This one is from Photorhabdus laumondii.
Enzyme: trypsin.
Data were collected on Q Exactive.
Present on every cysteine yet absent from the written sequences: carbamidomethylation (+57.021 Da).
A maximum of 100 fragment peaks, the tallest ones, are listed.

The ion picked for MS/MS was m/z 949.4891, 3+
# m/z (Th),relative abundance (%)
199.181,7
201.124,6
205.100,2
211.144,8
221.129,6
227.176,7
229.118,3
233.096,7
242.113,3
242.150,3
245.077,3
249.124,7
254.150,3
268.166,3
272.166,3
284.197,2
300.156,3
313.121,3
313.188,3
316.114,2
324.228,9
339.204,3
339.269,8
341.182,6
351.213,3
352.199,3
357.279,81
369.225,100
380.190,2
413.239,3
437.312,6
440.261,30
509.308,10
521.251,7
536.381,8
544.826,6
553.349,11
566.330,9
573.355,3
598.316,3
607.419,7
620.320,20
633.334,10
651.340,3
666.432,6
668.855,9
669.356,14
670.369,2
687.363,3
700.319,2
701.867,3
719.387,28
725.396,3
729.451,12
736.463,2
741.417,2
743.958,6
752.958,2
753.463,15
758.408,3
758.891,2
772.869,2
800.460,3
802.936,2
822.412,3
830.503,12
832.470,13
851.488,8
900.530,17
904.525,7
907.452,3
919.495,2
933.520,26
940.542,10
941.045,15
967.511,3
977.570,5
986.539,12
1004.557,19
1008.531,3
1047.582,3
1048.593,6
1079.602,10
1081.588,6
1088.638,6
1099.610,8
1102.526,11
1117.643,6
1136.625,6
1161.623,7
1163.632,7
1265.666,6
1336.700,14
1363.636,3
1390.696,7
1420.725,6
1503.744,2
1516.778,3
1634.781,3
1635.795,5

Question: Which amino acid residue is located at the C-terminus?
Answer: It is arginine (R).

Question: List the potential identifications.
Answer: TASVGASIIADILDENDNFFSLLAPPR [confident, 99%]

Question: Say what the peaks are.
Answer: y3+ (369.225), y4+ (440.261), y8+ (900.530), y7+ (753.463), b8-H2O+ (669.356), b11+ (986.539), y5+ (553.349), b12+ (1099.610), y12+ (1390.696), y10+ (1161.623), y6+ (666.432), b4-H2O+ (341.182), b12-H2O+ (1081.588), int(IAD) (300.156), b9+ (800.460), b3-H2O+ (242.113), b8+ (687.363), y9+ (1047.582), y2+ (272.166), y3-H2O+ (351.213), int(IIAD) (413.239), y14+ (1634.781), y3-NH3+ (352.199), b8-H2O+ isotope (670.369), y7-NH3+ (736.463)

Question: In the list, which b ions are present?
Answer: b8, b9, b11 and b12.

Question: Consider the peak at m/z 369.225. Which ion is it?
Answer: m/z 369.225 is labelled y3+, which refers to the last 3 residues (PPR), charge 1+.